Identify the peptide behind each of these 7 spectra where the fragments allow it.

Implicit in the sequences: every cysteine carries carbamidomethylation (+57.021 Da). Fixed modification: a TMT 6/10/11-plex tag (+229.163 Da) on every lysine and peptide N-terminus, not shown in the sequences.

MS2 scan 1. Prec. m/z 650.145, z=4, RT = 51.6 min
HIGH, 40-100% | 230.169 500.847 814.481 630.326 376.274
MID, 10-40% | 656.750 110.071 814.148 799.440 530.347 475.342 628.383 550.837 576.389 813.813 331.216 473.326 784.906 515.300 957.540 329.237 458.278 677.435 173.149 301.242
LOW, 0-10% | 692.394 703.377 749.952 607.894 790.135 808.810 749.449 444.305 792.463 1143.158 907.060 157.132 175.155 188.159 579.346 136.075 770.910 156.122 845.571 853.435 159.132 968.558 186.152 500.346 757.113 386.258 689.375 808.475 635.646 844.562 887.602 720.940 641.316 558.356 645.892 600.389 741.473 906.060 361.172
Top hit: VEGDIKGPEVDIKGPK
Confidence in the match: low, 50%
Other candidates: VEGDLKGPEVDIKGPK - low, 50%
These differ only by I and L, which have the same mass.
Measured neutral mass: 2596.551 Da
What each peak is, taking the likeliest candidate: cleaved tag (230.169) | a1 (301.242) | b1 (329.237) | y1 (376.274) | y4²⁺ (444.305) | b2 (458.278) | y2 (473.326) | y5²⁺ (500.847) | b3 (515.300) | y3 (530.347) | b6²⁺ (550.837) | y6²⁺ (558.356) | b7²⁺ (579.346) | y7²⁺ (607.894) | b4 (630.326) | p-NH3⁴⁺ (645.892) | y12³⁺ (656.750) | b9²⁺ (692.394) | y9²⁺ (720.940) | y10²⁺ (749.449) | y10²⁺ iso1 (749.952) | y15³⁺ (757.113) | b11²⁺ (799.440) | y4 (887.602)

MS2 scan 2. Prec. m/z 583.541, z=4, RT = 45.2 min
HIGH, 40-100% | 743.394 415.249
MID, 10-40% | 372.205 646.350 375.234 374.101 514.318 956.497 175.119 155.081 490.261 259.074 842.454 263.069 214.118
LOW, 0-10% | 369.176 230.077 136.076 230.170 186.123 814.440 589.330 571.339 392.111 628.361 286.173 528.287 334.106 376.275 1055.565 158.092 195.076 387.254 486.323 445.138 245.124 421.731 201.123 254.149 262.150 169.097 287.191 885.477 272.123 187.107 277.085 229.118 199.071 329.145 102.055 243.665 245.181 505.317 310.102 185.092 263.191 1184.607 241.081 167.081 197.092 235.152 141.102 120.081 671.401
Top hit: GQVGGDVNVEM(+15.99)DAAPGVDLSR
Confidence in the match: high, 99%
Other candidates: none in contention
Formula: C93[13C]4H160N27[15N]O36S | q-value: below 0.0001 | Measured neutral mass: 2330.135 Da
What each peak is: imm. E (102.055) | internal-AP-CO (141.102) | internal-PG (155.081) | y1-NH3 (158.092) | internal-AP (169.097) | y1 (175.119) | internal-VN-CO (186.123) | internal-LS (201.123) | internal-VN (214.118) | internal-VE (229.118) | internal-GGD (230.077) | cleaved tag (230.170) | y2-NH3 (245.124) | internal-PGV (254.149) | internal-EM(+15.99)-H2O (259.074) | y2 (262.150) | internal-M(+15.99)D (263.069) | internal-GDV (272.123) | internal-EM(+15.99) (277.085) | b1 (287.191) | internal-DVN (329.145) | internal-M(+15.99)DA (334.106) | internal-PGVD (369.176) | y7²⁺ (372.205) | internal-EM(+15.99)D-H2O (374.101) | y3 (375.234) | a2 (387.254) | internal-EM(+15.99)D (392.111) | b2 (415.249) | a3 (486.323) | y4 (490.261) | b3 (514.318) | b4 (571.339) | y5 (589.330) | b5 (628.361) | y6 (646.350) | b6 (743.394) | y8 (814.440) | b7 (842.454) | y9 (885.477) | b8 (956.497) | b9 (1055.565) | b10 (1184.607)

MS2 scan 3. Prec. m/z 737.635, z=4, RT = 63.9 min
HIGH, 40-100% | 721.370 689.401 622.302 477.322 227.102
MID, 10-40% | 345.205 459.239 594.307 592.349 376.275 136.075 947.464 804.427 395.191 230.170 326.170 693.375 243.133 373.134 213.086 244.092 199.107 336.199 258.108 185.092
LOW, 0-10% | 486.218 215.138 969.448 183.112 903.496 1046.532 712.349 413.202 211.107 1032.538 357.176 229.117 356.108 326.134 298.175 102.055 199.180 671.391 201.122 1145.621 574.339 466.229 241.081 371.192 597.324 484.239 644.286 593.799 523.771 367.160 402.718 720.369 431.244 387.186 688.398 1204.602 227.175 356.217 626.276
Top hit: DNYVPEVSALDQEIIEVDPDTK
Confidence in the match: high, 99%
Other candidates: none in contention
Formula: C124[13C]8H209N27[15N]2O46 | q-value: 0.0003 | Protein: Small ribosomal subunit protein eS17 (Rps17, P63276) | Organism: Mus musculus | Measured neutral mass: 2946.511 Da
What each peak is: imm. E (102.055) | imm. Y (136.075) | internal-DP-CO (185.092) | internal-PE-CO (199.107) | internal-II-CO (199.180) | internal-EV-CO (201.122) | internal-EV-H2O (211.107) | internal-DP (213.086) | internal-EI-CO (215.138) | internal-PE (227.102) | internal-II (227.175) | internal-EV (229.117) | cleaved tag (230.170) | internal-EI (243.133) | internal-DQ (244.092) | internal-QE (258.108) | internal-VPE (326.170) | y4-H2O²⁺ (336.199) | y4²⁺ (345.205) | internal-EII (356.217) | internal-LDQ (357.176) | internal-QEI (371.192) | internal-DQE (373.134) | y1 (376.275) | internal-EVSA (387.186) | y5²⁺ (402.718) | internal-PEVS (413.202) | a2 (431.244) | b2 (459.239) | y2 (477.322) | internal-PEVSA (484.239) | internal-LDQE (486.218) | y3-H2O (574.339) | y3 (592.349) | a3 (594.307) | internal-PEVSAL (597.324) | b3 (622.302) | y4-H2O (671.391) | y4 (689.401) | a4 (693.375) | b4 (721.370) | y5 (804.427) | y6 (903.496) | b6 (947.464) | y7 (1032.538) | b7 (1046.532) | y8 (1145.621) | b9 (1204.602)

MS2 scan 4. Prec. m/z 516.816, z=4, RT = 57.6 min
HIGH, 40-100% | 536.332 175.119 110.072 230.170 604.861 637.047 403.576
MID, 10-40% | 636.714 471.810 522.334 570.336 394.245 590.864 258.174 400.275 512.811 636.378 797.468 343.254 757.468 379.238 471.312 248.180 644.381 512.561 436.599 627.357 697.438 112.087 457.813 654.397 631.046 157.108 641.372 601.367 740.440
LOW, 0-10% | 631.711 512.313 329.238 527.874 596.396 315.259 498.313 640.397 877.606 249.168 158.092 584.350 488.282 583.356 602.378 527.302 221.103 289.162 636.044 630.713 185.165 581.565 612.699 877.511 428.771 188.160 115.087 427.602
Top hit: LQNKEHVIEALRR
Confidence in the match: high, 99%
Other candidates: none in contention
Formula: C85[13C]8H160N26[15N]2O24 | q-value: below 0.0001 | Measured neutral mass: 2063.235 Da
What each peak is: imm. H (110.072) | imm. R-NH3 (112.087) | y1-H2O (157.108) | y1-NH3 (158.092) | y1 (175.119) | cleaved tag (230.170) | y4²⁺ (258.174) | a1 (315.259) | b1 (343.254) | y6²⁺ (379.238) | b6³⁺ (403.576) | y7²⁺ (428.771) | b7³⁺ (436.599) | b2 (471.312) | b4²⁺ (471.810) | y4-NH3 (498.313) | p-H2O⁴⁺ (512.313) | p-NH3⁴⁺ (512.561) | p-NH3⁴⁺ iso1 (512.811) | b5²⁺ (536.332) | b6²⁺ (604.861) | y5-NH3 (627.357) | b12³⁺ (630.713) | b12³⁺ iso1 (631.046) | y5 (644.381) | b7²⁺ (654.397) | y6 (757.468) | y11²⁺ (797.468)

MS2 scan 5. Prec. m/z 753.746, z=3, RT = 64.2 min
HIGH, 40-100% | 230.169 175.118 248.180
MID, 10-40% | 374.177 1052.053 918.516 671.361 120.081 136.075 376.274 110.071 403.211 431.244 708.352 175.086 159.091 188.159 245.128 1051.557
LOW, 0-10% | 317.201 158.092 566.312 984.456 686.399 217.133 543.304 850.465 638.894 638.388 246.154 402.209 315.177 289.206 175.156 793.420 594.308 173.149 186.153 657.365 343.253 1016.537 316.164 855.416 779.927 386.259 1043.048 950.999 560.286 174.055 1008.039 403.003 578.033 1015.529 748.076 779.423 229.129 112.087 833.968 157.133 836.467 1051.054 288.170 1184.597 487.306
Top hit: SNYNFEKPFLWLSR
Confidence in the match: high, 99%
Other candidates: none in contention
Formula: C102[13C]8H161N23[15N]2O26 | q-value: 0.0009 | Protein: GTP-binding nuclear protein Ran (1700009N14Rik, Q14AA6) | Organism: Mus musculus | Measured neutral mass: 2258.216 Da
What each peak is: imm. R-NH3 (112.087) | imm. F (120.081) | imm. Y (136.075) | y1-NH3 (158.092) | imm. W (159.091) | y1 (175.118) | cleaved tag (230.169) | a1 (289.206) | b1 (317.201) | b2 (431.244) | y4-H2O (543.304) | a3 (566.312) | b3 (594.308) | y8²⁺ (638.388) | y8²⁺ iso1 (638.894) | y5-NH3 (657.365) | b7²⁺ (671.361) | b4 (708.352) | p-NH3³⁺ (748.076) | b9²⁺ (793.420) | b5 (855.416) | y7 (918.516) | b6 (984.456)

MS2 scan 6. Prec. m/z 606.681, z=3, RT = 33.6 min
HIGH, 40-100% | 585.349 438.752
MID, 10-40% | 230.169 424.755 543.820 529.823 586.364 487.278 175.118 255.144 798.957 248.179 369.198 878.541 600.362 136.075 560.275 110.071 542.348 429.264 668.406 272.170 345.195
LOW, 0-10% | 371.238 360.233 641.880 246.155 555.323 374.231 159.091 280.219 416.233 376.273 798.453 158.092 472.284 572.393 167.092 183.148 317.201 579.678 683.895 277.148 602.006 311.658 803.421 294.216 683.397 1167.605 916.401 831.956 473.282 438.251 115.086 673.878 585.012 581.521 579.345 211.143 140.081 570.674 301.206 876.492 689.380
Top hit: KCEPIIM(+15.99)TVPR
Confidence in the match: high, 99%
Other candidates: none in contention
Formula: C74[13C]8H142N18[15N]2O21S2 | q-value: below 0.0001 | Measured neutral mass: 1817.021 Da
What each peak is: y1-NH3 (158.092) | y1 (175.118) | cleaved tag (230.169) | y2-NH3 (255.144) | y2 (272.170) | b1²⁺ (294.216) | y3 (371.238) | b2²⁺ (374.231) | b3²⁺ (438.752) | y4 (472.284) | b4²⁺ (487.278) | b5²⁺ (543.820) | y5-CH4SO (555.323) | p-CH4SO³⁺ (585.349) | b6²⁺ (600.362) | y6-CH4SO (668.406) | b7²⁺ (673.878) | b3 (876.492) | y8-CH4SO (878.541)

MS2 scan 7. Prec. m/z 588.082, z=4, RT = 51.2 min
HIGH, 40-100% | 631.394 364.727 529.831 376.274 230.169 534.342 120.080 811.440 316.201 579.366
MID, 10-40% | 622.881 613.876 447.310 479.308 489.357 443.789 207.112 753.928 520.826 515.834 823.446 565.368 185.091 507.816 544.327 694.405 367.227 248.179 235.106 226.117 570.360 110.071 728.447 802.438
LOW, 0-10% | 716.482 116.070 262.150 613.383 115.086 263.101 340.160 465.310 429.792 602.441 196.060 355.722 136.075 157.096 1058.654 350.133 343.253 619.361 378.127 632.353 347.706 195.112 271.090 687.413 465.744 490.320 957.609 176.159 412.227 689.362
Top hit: LKGEATVSFDDPPSAK
Confidence in the match: fairly high, 90%
Other candidates: none in contention
Formula: C97[13C]12H176N21[15N]3O32 | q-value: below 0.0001 | Measured neutral mass: 2348.299 Da
What each peak is: imm. F (120.080) | internal-PS-CO (157.096) | internal-PS (185.091) | internal-PP (195.112) | internal-SF-CO (207.112) | cleaved tag (230.169) | internal-SF (235.106) | internal-FD (263.101) | y4²⁺ (316.201) | b1 (343.253) | internal-SFD (350.133) | y5-H2O²⁺ (355.722) | y5²⁺ (364.727) | y1 (376.274) | internal-FDD (378.127) | b4²⁺ (443.789) | y2 (447.310) | b5²⁺ (479.308) | b6-H2O²⁺ (520.826) | b6²⁺ (529.831) | y3 (534.342) | internal-KGE (544.327) | b7-H2O²⁺ (570.360) | b7²⁺ (579.366) | y4-H2O (613.383) | b8-H2O²⁺ (613.876) | b8²⁺ (622.881) | y4 (631.394) | b9-H2O²⁺ (687.413) | y5 (728.447) | b10²⁺ (753.928) | b11-H2O²⁺ (802.438) | b11²⁺ (811.440) | b5 (957.609) | b6 (1058.654)

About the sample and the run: This sample is of Mus musculus origin. Conditions of this sample: material: CD4+ T cell blasts; extract: streptavidin affinity purification; mixed: p110δ-AviTag vs control pull-down, unstimulated vs TCR-stimulated. Digestion was done with trypsin. These are HCD spectra acquired on Q Exactive Plus.